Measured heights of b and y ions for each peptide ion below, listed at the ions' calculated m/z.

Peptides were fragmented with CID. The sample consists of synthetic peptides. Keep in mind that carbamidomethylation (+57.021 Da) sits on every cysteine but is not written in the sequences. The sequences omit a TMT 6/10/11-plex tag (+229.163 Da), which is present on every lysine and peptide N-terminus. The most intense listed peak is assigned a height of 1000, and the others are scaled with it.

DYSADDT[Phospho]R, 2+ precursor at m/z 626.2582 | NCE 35
345.197 [170] b1
356.133 [200] y2
454.163 [30] y7(2+)
471.160 [170] y3
508.260 [70] b2
586.187 [420] y4
595.292 [230] b3
657.224 [40] y5
666.330 [70] b4
744.256 [20] y6
781.357 [850] b5
896.383 [1000] b6
907.319 [110] y7
1077.397 [40] b7

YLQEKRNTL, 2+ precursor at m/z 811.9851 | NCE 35
393.234 [276] b1
430.779 [103] y5(2+)
503.294 [103] y4
506.318 [207] b2
560.842 [52] b5(2+)
615.872 [103] y8(2+)
634.376 [172] b3
638.893 [310] b6(2+)
695.914 [414] b7(2+)
746.438 [689] b8(2+)
763.419 [896] b4
860.552 [1000] y5
989.594 [121] y6
1117.653 [259] y7
1120.677 [103] b5
1230.737 [345] y8

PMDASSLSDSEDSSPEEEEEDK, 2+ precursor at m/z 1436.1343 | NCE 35
458.263 [30] b2
491.303 [50] y2
573.290 [660] b3
620.345 [100] y3
644.328 [100] b4
731.360 [160] b5
749.388 [170] y4
761.833 [20] y11(2+)
818.392 [170] b6
826.355 [20] y12(2+)
878.430 [130] y5
927.384 [20] y14(2+)
931.476 [230] b7
970.900 [40] y15(2+)
1007.473 [180] y6
1018.508 [100] b8
1027.442 [20] y16(2+)
1114.474 [30] y18(2+)
1133.535 [1000] b9
1136.516 [60] y7
1149.993 [30] y19(2+)
1207.506 [60] y20(2+)
1220.567 [80] b10
1233.568 [610] y8
1320.600 [190] y9
1349.609 [210] b11
1407.632 [870] y10
1464.636 [720] b12
1522.659 [220] y11
1551.668 [120] b13
1638.700 [190] b14
1651.702 [50] y12
1735.753 [10] b15
1738.734 [770] y13
1853.761 [70] y14
1864.796 [110] b16
1940.793 [170] y15
1993.838 [60] b17

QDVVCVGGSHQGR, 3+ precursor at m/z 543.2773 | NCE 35
175.119 [40] y1
232.140 [80] y2
249.133 [70] y4(2+)
292.649 [50] y5(2+)
321.159 [70] y6(2+)
349.670 [160] y7(2+)
358.229 [30] b1
360.199 [130] y3
399.204 [190] y8(2+)
473.256 [250] b2
479.220 [290] y9(2+)
497.258 [250] y4
528.754 [360] y10(2+)
572.324 [470] b3
578.288 [60] y11(2+)
584.290 [110] y5
634.816 [170] b10(2+)
635.802 [80] y12(2+)
641.311 [350] y6
671.393 [670] b4
698.333 [1000] y7
727.356 [80] b12(2+)
797.401 [300] y8
831.423 [310] b5
930.492 [90] b6
957.432 [130] y9
987.513 [50] b7
1044.535 [20] b8
1131.567 [20] b9

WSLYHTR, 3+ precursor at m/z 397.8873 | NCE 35
175.119 [160] y1
207.116 [330] y3(2+)
276.167 [450] y2
288.648 [420] y4(2+)
345.190 [90] y5(2+)
413.226 [1000] y3
416.250 [30] b1
458.748 [170] b5(2+)
503.282 [540] b2
509.271 [150] b6(2+)
576.289 [550] y4
616.366 [910] b3
689.373 [20] y5
776.405 [10] y6
779.429 [330] b4